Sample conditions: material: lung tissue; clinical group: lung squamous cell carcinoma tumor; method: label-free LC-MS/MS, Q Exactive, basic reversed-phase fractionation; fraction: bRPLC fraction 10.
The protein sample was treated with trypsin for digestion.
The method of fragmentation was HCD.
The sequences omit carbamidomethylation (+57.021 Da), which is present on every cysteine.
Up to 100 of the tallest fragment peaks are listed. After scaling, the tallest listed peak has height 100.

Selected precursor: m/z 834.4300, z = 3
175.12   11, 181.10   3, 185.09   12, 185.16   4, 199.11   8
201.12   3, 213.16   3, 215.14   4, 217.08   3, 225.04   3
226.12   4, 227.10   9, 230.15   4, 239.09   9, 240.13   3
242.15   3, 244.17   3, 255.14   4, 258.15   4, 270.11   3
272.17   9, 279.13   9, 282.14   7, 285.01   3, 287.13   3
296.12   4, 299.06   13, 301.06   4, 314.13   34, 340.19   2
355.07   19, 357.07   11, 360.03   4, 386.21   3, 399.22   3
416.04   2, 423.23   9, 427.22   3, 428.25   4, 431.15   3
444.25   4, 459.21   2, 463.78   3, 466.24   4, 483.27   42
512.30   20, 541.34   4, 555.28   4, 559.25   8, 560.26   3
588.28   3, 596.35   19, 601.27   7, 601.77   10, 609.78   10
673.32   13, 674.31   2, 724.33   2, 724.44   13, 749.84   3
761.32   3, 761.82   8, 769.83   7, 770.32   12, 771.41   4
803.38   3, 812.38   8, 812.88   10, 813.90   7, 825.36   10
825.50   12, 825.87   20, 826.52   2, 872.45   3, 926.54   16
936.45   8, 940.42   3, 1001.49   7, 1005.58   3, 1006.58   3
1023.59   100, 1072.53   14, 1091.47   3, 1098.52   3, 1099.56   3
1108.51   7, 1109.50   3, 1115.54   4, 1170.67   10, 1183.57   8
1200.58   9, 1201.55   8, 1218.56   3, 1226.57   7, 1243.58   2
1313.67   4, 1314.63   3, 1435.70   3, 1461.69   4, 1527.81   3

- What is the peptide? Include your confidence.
  #1 [Carbamyl]-KDEKTDTLEDLFPTTKIPNPR: fairly confident

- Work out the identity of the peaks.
  175.12 → y1
181.10 → internal-PT-18
199.11 → internal-PT
215.14 → internal-TL
217.08 → internal-TD
230.15 → internal-KT
240.13 → internal-EK-18
255.14 → y2-17
258.15 → internal-EK
270.11 → b2-17
272.17 → y2
287.13 → b2
386.21 → y3
463.78 → y8^2+
466.24 → y4-17
483.27 → y4
512.30 → y9^2+
596.35 → y5
601.27 → b10-17^2+
601.77 → b10-17^2+ isotope
609.78 → b10^2+
724.44 → y6
825.50 → y7
926.54 → y8
1001.49 → b17-17^2+
1005.58 → y9-18
1006.58 → y9-17
1023.59 → y9
1099.56 → y19-17^2+
1170.67 → y10
1218.56 → b10
1461.69 → b12-17
1527.81 → y13

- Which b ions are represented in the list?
  b2 and b10.

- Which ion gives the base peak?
  The ion at m/z 1023.59 is y9, corresponding to the last 9 residues (PTTKIPNPR), charge 1+.

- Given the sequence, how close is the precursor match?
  -5.1 ppm, based on a calculated m/z of 834.4343.